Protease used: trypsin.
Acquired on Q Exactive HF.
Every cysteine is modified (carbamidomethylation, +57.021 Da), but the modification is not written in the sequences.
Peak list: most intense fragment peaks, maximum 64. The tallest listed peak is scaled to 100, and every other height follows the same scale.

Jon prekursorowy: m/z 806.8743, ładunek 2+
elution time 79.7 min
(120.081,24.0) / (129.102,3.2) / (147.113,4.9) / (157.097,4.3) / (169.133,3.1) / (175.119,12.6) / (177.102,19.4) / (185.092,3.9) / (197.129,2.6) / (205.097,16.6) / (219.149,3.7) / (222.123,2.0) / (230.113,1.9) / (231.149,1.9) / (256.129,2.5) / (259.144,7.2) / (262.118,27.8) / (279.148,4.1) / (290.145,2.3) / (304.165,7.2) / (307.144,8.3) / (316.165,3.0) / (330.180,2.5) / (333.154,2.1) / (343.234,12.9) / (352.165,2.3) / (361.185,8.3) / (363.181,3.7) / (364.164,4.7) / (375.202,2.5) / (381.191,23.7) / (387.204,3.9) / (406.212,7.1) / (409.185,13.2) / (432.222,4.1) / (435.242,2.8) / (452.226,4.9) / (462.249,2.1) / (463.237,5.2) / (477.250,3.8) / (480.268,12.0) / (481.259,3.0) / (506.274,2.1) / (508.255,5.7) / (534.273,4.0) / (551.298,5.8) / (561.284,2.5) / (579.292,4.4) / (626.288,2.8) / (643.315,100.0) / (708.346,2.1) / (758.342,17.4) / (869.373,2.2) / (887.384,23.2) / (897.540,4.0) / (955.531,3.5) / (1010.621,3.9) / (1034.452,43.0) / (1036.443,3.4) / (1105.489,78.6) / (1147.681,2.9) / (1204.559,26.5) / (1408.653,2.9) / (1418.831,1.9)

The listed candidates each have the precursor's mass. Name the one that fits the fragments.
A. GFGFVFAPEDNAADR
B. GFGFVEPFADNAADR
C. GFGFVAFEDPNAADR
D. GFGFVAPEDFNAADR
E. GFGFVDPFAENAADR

Answer: C
For the b and y ions, the match counts are 12 for A, 11 for B, 16 for C, 13 for D and 11 for E.

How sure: 0.99
Ion assignments:
120.081: Imm-F
175.119: y1
177.102: a2
205.097: b2
262.118: b3
290.145: y2
304.165: internal GFV
352.165: internal FGF
361.185: y3
375.202: internal GFVA
381.191: a4
409.185: b4
432.222: y4
508.255: b5
551.298: a6
561.284: b6-H2O
579.292: b6
626.288: y6-NH3
643.315: y6
708.346: b7-H2O
758.342: y7
869.373: y8-H2O
887.384: y8
1034.452: y9
1105.489: y10
1204.559: y11
1408.653: y13
Another precursor seems to contribute: SPAM(+15.99)NQDQIASIHLAEQLLPVK, charge 3, m/z 807.09; its peaks: y1 147.113, b2 185.092, b3 256.129, y3 343.234, y8 897.540, y9 1010.621, y10 1147.681, y13 1418.831